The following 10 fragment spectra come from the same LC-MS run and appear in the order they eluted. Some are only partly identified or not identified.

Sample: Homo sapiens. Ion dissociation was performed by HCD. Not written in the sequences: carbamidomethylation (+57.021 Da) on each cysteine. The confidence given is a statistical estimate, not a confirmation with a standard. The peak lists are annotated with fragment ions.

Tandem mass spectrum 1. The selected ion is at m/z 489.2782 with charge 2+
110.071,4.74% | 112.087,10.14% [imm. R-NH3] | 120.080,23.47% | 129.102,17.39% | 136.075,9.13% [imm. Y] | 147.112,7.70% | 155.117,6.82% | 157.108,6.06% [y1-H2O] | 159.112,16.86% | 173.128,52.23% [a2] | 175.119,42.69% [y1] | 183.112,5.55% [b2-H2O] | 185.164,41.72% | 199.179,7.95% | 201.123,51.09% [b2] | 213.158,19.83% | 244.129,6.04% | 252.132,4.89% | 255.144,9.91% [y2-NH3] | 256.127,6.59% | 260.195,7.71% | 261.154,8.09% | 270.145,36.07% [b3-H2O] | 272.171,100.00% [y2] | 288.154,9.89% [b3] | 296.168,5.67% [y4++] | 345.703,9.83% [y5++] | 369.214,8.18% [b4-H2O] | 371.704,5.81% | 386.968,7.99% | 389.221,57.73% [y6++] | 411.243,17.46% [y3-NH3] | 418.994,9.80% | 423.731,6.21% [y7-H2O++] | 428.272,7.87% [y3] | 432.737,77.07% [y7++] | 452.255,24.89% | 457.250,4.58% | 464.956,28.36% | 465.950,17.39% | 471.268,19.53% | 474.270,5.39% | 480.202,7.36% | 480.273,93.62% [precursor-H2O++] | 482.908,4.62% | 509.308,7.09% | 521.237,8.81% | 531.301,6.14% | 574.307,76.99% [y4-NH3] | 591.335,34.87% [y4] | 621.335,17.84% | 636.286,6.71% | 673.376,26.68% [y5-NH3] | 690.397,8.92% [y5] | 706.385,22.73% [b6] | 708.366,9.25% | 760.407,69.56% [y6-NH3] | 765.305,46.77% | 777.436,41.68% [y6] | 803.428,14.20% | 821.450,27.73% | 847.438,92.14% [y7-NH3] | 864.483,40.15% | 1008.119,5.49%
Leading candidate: LSSVYRPR
Certainty: 0.99
Precursor mass error: -3.6 ppm
Backbone bonds with an ion: 7 of 7
From protein: DNA-directed primase/polymerase protein (PRIMPOL, Q96LW4)
Observed mass: 976.542 Da

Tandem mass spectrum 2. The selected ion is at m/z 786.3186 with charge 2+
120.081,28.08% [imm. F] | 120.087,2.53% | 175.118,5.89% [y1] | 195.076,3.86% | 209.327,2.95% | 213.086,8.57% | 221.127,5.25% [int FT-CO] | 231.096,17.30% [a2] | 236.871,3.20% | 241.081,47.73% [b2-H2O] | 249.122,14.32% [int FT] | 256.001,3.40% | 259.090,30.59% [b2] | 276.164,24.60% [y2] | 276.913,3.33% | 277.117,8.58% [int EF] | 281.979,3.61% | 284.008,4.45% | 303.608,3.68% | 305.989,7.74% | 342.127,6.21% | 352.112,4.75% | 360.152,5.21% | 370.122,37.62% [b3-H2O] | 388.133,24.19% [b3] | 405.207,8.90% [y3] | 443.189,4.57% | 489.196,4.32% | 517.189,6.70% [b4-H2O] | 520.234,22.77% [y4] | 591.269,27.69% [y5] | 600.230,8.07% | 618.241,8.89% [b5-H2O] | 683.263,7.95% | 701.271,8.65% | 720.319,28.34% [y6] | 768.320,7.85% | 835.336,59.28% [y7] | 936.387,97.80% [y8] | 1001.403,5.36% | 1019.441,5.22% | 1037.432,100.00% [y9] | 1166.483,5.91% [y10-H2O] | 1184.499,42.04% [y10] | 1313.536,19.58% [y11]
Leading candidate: EEEFTTDEADETR
Certainty: 0.99
Precursor mass error: -2.8 ppm
Backbone bonds with an ion: 11 of 12
From protein: DNA-directed primase/polymerase protein (PRIMPOL, Q96LW4)
Observed mass: 1570.623 Da

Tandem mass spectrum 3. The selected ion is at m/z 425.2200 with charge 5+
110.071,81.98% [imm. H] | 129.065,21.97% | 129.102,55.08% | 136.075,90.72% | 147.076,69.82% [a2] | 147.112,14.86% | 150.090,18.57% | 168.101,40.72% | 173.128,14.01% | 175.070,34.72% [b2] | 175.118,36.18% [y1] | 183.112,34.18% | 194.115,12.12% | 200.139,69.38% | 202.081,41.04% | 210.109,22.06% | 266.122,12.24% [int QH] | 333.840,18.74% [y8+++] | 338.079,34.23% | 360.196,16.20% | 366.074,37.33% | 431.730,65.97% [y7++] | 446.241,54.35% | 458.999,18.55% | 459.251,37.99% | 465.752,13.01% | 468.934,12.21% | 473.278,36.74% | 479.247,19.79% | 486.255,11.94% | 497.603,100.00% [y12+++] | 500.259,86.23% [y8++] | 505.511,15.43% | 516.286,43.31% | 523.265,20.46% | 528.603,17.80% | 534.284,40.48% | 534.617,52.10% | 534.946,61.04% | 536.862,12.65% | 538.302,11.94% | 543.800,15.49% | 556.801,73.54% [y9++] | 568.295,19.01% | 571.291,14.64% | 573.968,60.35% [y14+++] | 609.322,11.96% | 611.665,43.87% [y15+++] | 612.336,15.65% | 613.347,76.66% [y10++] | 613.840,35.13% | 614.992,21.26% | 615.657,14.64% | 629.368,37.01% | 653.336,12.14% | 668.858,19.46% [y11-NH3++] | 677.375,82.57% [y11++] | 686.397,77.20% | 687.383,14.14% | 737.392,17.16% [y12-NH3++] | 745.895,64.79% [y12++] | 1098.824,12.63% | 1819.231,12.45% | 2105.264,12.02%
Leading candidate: SSN[Deamidated]LTQHQLLHTGERPFR
Certainty: 0.75
Alternatives: SSNLTQ[Deamidated]HQLLHTGERPFR (confidence 0.20)
These differ only in where the modification sits.
Observed mass: 2121.064 Da

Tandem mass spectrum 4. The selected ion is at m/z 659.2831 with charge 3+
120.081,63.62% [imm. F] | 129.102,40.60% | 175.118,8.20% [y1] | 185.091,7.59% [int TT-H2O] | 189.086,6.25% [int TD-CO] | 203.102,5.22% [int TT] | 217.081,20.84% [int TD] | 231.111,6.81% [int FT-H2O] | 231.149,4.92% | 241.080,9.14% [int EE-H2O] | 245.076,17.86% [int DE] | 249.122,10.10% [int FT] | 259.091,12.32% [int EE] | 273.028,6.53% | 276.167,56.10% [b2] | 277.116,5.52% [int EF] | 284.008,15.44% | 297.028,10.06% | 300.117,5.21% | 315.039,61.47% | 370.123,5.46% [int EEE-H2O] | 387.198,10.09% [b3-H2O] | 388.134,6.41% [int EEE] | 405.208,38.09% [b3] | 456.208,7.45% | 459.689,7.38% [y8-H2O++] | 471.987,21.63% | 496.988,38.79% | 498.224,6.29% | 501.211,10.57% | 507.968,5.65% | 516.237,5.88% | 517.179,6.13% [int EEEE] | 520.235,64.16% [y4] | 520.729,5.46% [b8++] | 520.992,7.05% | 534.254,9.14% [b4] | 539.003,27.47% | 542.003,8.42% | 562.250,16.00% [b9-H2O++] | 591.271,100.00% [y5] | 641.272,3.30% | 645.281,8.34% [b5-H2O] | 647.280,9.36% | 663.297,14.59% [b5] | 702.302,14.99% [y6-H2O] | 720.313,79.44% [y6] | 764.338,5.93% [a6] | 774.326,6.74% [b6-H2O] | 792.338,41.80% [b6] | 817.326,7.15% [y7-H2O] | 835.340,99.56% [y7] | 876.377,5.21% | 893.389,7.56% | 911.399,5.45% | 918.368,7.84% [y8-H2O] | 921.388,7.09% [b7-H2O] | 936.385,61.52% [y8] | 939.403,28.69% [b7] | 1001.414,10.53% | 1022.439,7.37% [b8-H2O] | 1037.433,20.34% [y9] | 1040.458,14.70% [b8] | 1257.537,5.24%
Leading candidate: FKEEEEFTTDEADETR
Certainty: 0.98
Precursor mass error: -2.8 ppm
Backbone bonds with an ion: 12 of 15
From protein: DNA-directed primase/polymerase protein (PRIMPOL, Q96LW4)
Observed mass: 1974.827 Da

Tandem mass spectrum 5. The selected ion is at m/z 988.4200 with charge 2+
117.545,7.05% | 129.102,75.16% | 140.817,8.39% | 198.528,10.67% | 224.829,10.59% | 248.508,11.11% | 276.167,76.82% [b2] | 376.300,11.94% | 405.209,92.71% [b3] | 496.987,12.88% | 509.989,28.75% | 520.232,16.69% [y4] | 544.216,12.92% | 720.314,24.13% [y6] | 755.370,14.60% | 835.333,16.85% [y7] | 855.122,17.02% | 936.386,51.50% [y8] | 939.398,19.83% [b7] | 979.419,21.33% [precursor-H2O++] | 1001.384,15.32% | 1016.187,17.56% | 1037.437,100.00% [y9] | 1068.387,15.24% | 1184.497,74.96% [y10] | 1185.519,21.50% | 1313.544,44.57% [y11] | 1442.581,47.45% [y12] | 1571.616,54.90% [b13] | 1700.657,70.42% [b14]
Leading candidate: FKEEEEFTTDEADETR
Certainty: 0.99
Precursor mass error: -3.9 ppm
Backbone bonds with an ion: 12 of 15
From protein: DNA-directed primase/polymerase protein (PRIMPOL, Q96LW4)
Observed mass: 1974.825 Da

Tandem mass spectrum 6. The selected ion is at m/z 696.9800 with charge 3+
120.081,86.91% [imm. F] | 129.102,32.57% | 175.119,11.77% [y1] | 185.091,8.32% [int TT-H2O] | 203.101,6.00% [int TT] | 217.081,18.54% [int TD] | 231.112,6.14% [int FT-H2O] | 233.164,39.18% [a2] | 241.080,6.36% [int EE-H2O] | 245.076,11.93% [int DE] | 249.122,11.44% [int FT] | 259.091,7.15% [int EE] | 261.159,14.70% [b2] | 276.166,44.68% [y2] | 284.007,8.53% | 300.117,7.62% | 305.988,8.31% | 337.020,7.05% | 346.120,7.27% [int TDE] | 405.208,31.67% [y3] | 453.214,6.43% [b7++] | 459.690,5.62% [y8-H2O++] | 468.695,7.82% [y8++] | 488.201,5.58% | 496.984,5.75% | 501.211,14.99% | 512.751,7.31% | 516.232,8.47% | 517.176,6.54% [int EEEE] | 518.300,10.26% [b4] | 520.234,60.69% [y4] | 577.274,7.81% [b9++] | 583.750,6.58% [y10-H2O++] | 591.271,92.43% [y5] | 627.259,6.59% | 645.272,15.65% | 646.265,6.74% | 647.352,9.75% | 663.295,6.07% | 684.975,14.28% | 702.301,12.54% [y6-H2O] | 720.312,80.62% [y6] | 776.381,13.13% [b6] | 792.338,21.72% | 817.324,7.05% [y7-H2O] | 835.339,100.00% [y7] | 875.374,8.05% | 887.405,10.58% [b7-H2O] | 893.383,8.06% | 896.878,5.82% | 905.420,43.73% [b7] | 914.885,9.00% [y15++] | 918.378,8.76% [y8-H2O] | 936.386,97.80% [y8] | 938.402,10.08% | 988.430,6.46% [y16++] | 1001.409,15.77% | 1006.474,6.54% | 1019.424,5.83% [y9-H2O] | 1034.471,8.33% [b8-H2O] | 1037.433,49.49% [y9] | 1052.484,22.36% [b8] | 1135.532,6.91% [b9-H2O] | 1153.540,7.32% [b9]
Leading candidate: LFKEEEEFTTDEADETR
Certainty: 0.99
Precursor mass error: +0.5 ppm
Backbone bonds with an ion: 14 of 16
From protein: DNA-directed primase/polymerase protein (PRIMPOL, Q96LW4)
Observed mass: 2087.918 Da

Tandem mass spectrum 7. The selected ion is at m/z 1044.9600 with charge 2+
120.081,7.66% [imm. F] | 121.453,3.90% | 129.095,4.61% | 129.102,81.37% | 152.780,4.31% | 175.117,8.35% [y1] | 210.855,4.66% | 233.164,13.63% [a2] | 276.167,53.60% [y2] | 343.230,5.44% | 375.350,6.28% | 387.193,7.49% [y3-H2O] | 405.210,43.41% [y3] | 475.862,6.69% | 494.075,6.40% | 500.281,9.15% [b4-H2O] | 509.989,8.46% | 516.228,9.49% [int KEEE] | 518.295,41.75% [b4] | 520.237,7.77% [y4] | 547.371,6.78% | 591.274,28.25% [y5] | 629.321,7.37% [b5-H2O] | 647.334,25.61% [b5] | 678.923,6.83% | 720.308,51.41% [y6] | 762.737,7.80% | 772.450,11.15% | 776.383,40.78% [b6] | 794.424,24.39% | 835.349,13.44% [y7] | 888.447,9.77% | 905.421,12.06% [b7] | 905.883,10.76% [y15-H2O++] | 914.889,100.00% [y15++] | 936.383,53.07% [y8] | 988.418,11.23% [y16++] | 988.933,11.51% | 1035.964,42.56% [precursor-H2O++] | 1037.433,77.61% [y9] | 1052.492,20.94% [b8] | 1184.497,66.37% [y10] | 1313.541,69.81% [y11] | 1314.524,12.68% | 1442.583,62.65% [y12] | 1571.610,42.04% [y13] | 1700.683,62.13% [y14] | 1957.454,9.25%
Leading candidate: LFKEEEEFTTDEADETR
Certainty: 0.99
Precursor mass error: -5.6 ppm
Backbone bonds with an ion: 16 of 16
From protein: DNA-directed primase/polymerase protein (PRIMPOL, Q96LW4)
Observed mass: 2087.905 Da

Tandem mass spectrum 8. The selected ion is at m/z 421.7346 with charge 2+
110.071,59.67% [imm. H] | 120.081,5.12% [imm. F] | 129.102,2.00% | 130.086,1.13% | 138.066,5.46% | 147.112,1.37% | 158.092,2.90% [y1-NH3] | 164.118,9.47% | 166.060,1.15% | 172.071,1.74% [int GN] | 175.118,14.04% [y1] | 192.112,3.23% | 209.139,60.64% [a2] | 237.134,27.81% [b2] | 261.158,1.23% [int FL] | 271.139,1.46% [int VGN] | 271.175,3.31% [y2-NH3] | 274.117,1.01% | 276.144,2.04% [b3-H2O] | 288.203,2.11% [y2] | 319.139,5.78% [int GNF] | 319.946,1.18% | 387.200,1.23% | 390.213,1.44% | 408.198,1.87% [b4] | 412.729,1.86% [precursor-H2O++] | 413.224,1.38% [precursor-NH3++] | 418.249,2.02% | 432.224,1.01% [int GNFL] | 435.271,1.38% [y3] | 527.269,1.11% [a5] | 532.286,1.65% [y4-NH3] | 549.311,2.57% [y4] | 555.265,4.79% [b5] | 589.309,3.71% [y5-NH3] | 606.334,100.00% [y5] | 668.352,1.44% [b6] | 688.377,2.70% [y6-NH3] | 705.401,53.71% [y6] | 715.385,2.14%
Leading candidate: HVGNFLR
Certainty: 0.99
Precursor mass error: -1.5 ppm
Backbone bonds with an ion: 6 of 6
From protein: DNA-directed primase/polymerase protein (PRIMPOL, Q96LW4)
Observed mass: 841.455 Da

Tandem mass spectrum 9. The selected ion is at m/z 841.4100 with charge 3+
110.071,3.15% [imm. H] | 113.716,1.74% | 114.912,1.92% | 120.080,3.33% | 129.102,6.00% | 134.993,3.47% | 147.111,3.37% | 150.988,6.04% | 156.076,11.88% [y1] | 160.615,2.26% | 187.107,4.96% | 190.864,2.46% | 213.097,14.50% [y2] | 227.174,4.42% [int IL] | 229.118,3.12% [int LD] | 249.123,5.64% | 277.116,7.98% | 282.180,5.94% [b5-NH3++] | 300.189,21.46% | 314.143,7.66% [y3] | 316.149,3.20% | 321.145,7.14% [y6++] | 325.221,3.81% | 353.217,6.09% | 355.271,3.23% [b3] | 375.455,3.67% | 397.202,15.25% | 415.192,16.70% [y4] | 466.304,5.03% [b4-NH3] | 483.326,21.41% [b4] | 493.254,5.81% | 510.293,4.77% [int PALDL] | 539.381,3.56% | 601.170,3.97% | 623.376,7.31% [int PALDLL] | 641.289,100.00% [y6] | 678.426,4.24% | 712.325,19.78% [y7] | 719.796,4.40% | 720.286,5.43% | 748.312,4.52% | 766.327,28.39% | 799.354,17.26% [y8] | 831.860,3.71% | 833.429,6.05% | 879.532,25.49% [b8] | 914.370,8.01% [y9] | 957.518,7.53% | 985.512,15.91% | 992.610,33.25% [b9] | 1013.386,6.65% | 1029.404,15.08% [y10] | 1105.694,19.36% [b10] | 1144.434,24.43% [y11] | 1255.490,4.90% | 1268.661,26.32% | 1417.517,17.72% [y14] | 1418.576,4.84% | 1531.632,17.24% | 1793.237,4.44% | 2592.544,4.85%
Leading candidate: KILQPALDLLGSEDDDSAPETTGH
Certainty: 0.99
Precursor mass error: -4.0 ppm
Backbone bonds with an ion: 15 of 23
From protein: DNA-directed primase/polymerase protein (PRIMPOL, Q96LW4)
Observed mass: 2521.208 Da

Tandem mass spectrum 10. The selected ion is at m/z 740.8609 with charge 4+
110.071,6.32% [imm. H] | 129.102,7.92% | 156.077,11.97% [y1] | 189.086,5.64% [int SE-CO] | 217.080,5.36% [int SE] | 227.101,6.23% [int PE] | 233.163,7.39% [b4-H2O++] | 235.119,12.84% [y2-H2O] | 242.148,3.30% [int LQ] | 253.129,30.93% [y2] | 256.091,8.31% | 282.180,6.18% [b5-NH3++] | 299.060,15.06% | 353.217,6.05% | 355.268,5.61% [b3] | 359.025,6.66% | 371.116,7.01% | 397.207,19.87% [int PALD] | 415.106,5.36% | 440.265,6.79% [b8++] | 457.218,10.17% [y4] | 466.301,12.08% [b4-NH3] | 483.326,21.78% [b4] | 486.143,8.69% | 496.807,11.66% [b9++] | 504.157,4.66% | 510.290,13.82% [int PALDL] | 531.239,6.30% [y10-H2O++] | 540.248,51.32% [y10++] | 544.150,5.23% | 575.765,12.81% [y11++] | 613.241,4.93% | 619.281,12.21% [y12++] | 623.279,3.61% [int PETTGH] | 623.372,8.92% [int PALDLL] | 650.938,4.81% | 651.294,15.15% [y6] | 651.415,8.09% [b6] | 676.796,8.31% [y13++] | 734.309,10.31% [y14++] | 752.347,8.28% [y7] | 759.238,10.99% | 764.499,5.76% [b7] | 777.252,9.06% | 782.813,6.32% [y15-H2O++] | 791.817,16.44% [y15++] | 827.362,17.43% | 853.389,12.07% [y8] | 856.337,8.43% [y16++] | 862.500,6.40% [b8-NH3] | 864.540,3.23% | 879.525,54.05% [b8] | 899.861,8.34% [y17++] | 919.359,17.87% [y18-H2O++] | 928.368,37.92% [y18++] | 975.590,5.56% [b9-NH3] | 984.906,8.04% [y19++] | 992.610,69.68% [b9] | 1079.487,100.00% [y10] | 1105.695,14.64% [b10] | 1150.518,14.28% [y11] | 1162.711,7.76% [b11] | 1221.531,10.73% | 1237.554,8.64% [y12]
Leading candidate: KILQPALDLLGSEDDDSAPETTGHGFPH
Certainty: 0.99
Precursor mass error: -1.8 ppm
Backbone bonds with an ion: 21 of 27
From protein: DNA-directed primase/polymerase protein (PRIMPOL, Q96LW4)
Observed mass: 2959.414 Da